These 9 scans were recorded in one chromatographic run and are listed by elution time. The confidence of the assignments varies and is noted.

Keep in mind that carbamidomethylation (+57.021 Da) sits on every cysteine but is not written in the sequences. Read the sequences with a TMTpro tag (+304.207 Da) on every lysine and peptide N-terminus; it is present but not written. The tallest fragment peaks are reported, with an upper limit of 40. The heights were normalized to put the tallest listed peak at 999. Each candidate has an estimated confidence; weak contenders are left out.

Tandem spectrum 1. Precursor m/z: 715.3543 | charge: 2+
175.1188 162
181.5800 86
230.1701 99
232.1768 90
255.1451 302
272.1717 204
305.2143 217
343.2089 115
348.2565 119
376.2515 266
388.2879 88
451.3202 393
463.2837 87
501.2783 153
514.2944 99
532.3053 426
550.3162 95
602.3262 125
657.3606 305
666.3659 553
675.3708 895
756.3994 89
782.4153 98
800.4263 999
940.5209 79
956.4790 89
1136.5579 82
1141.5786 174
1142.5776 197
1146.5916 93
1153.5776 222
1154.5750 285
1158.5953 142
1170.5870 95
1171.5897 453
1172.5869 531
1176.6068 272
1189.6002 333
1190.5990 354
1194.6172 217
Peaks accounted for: y1 (175.1188), y2-NH3 (255.1451), y2 (272.1717), tag ion (305.2143), y3 (343.2089), a1 (348.2565), b1 (376.2515), b2 (463.2837), y5 (501.2783), b3-H3PO4 (532.3053), y6 (602.3262), prec-H3PO4 2+ (666.3659), y8-H2O (782.4153), y8 (800.4263), y10-H3PO4 (956.4790)
Peptide call: ASS(+79.97)PTTGTAPR (confidence 95%)
From protein: E3 ubiquitin-protein ligase MARCHF1 (MARCHF1, Q8TCQ1)

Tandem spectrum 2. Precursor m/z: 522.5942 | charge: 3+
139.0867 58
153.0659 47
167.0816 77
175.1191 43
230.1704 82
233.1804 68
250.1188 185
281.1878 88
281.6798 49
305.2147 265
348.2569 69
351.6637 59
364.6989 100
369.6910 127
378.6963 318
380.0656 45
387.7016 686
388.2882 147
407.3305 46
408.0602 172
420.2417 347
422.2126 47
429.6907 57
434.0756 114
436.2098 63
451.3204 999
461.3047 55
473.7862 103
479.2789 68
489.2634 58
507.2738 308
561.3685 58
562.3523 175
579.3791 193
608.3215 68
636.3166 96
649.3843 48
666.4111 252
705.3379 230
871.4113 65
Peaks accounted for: y2-NH3 2+ (281.6798), tag ion (305.2147), b1 (420.2417), y1 (451.3204), a2 (479.2789), b2-H2O (489.2634), b2 (507.2738), y2-H2O (561.3685), y2-NH3 (562.3523), y2 (579.3791), a3 (608.3215), b3 (636.3166), y3-NH3 (649.3843), y3 (666.4111), b4-H3PO4 (705.3379)
Peptide call: DSES(+79.97)PSQK (confidence 99%)
From protein: Treacle protein (TCOF1, Q13428)

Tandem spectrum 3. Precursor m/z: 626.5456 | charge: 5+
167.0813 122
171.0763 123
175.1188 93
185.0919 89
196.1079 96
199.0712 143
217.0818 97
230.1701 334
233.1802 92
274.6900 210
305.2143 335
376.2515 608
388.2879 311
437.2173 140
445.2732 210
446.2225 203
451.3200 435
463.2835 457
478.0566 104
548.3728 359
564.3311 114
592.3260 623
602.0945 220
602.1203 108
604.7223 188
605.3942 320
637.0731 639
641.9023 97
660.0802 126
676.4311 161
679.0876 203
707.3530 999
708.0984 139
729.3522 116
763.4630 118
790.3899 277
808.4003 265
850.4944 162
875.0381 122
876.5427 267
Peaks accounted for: int. SE-H2O (199.0712), int. SE (217.0818), y2 2+ (274.6900), tag ion (305.2143), b1 (376.2515), b2-H2O (445.2732), y1 (451.3200), b2 (463.2835), y2 (548.3728), a3 (564.3311), b3 (592.3260), y9 3+ (604.7223), y3 (605.3942), y10 3+ (637.0731), y7 2+ (641.9023), y4 (676.4311), b4 (707.3530), y5 (763.4630), b5-H2O (790.3899), b5 (808.4003), y6 (850.4944)
Peptide call: ASEDTTSGS(+79.97)PPKKSSAGPK (confidence 60%); ASEDTTS(+79.97)GSPPKKSSAGPK (confidence 20%); ASEDTT(+79.97)SGSPPKKSSAGPK (confidence 15%)
The doubt is over which residue is modified.
From protein: Apoptosis inhibitor 5 (API5, Q9BZZ5)

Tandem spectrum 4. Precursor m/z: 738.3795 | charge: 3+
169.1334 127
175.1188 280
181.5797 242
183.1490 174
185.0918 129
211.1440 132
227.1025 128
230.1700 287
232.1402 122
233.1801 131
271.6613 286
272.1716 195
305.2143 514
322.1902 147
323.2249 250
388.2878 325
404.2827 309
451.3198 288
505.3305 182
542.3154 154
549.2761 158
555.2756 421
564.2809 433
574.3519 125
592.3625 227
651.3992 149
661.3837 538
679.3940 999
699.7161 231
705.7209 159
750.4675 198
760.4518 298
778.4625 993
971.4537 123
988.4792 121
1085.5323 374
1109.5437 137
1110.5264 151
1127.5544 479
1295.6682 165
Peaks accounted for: y1 (175.1188), int. PL-CO (183.1490), int. PS (185.0918), int. PL (211.1440), y2 (232.1402), y5 2+ (271.6613), tag ion (305.2143), b1 (404.2827), b2 (505.3305), y5 (542.3154), y12-H3PO4 2+ (564.2809), b3-H2O (574.3519), b3 (592.3625), a4 (651.3992), b4-H2O (661.3837), b4 (679.3940), prec-H3PO4 3+ (705.7209), a5 (750.4675), b5-H2O (760.4518), b5 (778.4625), y12-H3PO4 (1127.5544)
Peptide call: VTSSVPLPSGSTSS(+79.97)PGRGR (confidence 70%); VTSSVPLPSGSTS(+79.97)SPGRGR (confidence 10%); VTSSVPLPSGS(+79.97)TSSPGRGR (confidence 5%); VTSSVPLPS(+79.97)GSTSSPGRGR (confidence 5%)
The doubt is over which residue is modified.
From protein: Sorting nexin-17 (SNX17, Q15036)

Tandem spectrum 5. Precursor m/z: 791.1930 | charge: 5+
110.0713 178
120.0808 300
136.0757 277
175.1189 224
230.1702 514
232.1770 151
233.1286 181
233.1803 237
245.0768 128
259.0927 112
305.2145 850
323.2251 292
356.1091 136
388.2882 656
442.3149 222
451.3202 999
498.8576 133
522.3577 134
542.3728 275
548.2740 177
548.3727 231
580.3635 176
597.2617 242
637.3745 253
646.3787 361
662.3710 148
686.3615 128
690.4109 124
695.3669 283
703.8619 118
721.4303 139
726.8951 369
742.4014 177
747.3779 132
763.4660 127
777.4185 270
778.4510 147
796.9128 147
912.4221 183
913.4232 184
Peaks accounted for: F immonium (120.0808), Y immonium (136.0757), tag ion (305.2145), y2 2+ (442.3149), y1 (451.3202), y3 2+ (498.8576), y4 2+ (542.3728), b7-H3PO4 2+ (695.3669), y7 2+ (721.4303), y8 2+ (778.4510)
Peptide call: KLSS(+79.97)SS(+79.97)EPYEEDEFNDDQSIKK (confidence 15%); KLS(+79.97)SSS(+79.97)EPYEEDEFNDDQSIKK (confidence 15%); KLSSS(+79.97)S(+79.97)EPYEEDEFNDDQSIKK (confidence 15%); KLS(+79.97)SS(+79.97)SEPYEEDEFNDDQSIKK (confidence 10%)
The doubt is over which residue is modified.

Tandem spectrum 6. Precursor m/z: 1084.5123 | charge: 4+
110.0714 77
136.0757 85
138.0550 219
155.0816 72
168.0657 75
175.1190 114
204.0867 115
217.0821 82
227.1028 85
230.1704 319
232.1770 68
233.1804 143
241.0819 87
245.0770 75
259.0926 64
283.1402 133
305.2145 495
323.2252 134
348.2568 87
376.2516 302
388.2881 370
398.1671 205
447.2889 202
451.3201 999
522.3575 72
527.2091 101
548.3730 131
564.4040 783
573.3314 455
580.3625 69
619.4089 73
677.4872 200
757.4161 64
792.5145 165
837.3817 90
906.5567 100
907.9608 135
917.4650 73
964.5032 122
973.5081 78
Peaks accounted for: int. PG (155.0816), int. ES (217.0821), int. DE (245.0770), int. PGQ (283.1402), tag ion (305.2145), a1 (348.2568), b1 (376.2516), int. PGQD (398.1671), b2 (447.2889), y1 (451.3201), int. PGQDE (527.2091), y2 (564.4040), b4-H3PO4 (573.3314), y3 (677.4872), b6-H3PO4 (757.4161), y4 (792.5145), b6-H2O (837.3817), y5 (906.5567)
Peptide call: AAGS(+79.97)PSSS(+79.97)DQDEKLPGQDESTAGTSEQNDILK (confidence 20%); AAGS(+79.97)PSSSDQDEKLPGQDESTAGTS(+79.97)EQNDILK (confidence 15%); AAGS(+79.97)PSSSDQDEKLPGQDES(+79.97)TAGTSEQNDILK (confidence 15%); AAGS(+79.97)PSS(+79.97)SDQDEKLPGQDESTAGTSEQNDILK (confidence 10%)
The doubt is over which residue is modified.

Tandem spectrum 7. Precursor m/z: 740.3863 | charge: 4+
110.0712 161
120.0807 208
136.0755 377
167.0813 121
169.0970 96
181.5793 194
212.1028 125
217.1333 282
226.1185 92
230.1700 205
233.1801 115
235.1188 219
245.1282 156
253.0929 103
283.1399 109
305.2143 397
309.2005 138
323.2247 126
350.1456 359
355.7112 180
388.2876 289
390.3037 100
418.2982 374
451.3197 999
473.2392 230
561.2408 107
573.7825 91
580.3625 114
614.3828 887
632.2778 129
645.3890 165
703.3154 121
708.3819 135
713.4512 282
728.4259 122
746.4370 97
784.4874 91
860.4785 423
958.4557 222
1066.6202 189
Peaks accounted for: H immonium (110.0712), F immonium (120.0807), Y immonium (136.0755), int. NP (212.1028), int. PF-CO (217.1333), int. PH (235.1188), int. PF (245.1282), int. HD (253.0929), int. PNA (283.1399), tag ion (305.2143), int. PHD (350.1456), a1 (390.3037), b1 (418.2982), y1 (451.3197), int. PFLD (473.2392), int. PHDPN (561.2408), y2 (614.3828), int. PHDPNA (632.2778), b4-H3PO4 (645.3890), y10 2+ (708.3819), y3 (713.4512), b5-H3PO4 (746.4370), y4 (784.4874), b6-H3PO4 (860.4785), b6 (958.4557), y7 (1066.6202)
Peptide call: IGS(+79.97)TTNPFLDIPHDPNAAVYK (confidence 50%); IGST(+79.97)TNPFLDIPHDPNAAVYK (confidence 30%); IGSTT(+79.97)NPFLDIPHDPNAAVYK (confidence 20%)
The doubt is over which residue is modified.
From protein: PH and SEC7 domain-containing protein 3 (PSD3, Q9NYI0)

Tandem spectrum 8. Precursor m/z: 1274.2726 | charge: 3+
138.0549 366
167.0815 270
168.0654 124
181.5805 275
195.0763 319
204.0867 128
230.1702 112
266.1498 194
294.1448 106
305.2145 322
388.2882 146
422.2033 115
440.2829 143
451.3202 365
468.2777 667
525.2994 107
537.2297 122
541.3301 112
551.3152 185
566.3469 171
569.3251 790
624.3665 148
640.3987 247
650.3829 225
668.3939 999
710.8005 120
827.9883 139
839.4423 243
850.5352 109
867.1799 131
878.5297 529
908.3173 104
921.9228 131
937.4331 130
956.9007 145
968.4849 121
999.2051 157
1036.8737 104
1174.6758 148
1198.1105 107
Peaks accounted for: tag ion (305.2145), a1 (440.2829), y1 (451.3202), b1 (468.2777), a2 (541.3301), b2-H2O (551.3152), y2 (566.3469), b2 (569.3251), a3 (640.3987), b3-H2O (650.3829), b3 (668.3939), y5 (839.4423), a5 (850.5352), b5 (878.5297), y6 (968.4849)
Peptide call: YTVPLPS(+79.97)PVQDSENLSGESGTFYEGTDDK (confidence 70%)

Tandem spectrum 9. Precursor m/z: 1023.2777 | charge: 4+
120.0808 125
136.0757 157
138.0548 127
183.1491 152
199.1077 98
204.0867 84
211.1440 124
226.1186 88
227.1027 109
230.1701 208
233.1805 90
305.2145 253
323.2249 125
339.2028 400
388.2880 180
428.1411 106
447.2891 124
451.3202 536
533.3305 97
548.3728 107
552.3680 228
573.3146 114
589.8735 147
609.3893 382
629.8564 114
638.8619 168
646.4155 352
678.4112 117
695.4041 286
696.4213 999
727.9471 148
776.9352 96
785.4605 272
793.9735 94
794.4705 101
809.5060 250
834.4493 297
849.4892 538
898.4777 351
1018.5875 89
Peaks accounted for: F immonium (120.0808), Y immonium (136.0757), int. PL-CO (183.1491), int. PL (211.1440), int. QP (226.1186), tag ion (305.2145), int. QPL (339.2028), b3-H3PO4 2+ (447.2891), y1 (451.3202), b5-H3PO4 2+ (533.3305), y2 (552.3680), b5-H2O 2+ (573.3146), b6-H3PO4 2+ (589.8735), y3 (609.3893), b6-H2O 2+ (629.8564), b6 2+ (638.8619), b7-H3PO4 2+ (646.4155), y4-H2O (678.4112), b7 2+ (695.4041), y4 (696.4213), b8-H3PO4 2+ (727.9471), b8 2+ (776.9352), b9-H3PO4 2+ (785.4605), y5 (809.5060), b9 2+ (834.4493), b10-H3PO4 2+ (849.4892), b10 2+ (898.4777), b13-H3PO4 2+ (1018.5875)
Peptide call: SKS(+79.97)ATLLYDQPLQVFTGSSS(+79.97)SSDLISGTK (confidence 10%); SKS(+79.97)ATLLYDQPLQVFTGSSSS(+79.97)SDLISGTK (confidence 10%); SKS(+79.97)ATLLYDQPLQVFTGSS(+79.97)SSSDLISGTK (confidence 10%); SKS(+79.97)ATLLYDQPLQVFTGS(+79.97)SSSSDLISGTK (confidence 10%)
The doubt is over which residue is modified.

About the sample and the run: The origin of the sample is Homo sapiens. For digestion, trypsin was used. Measured on Orbitrap Fusion Lumos (HCD).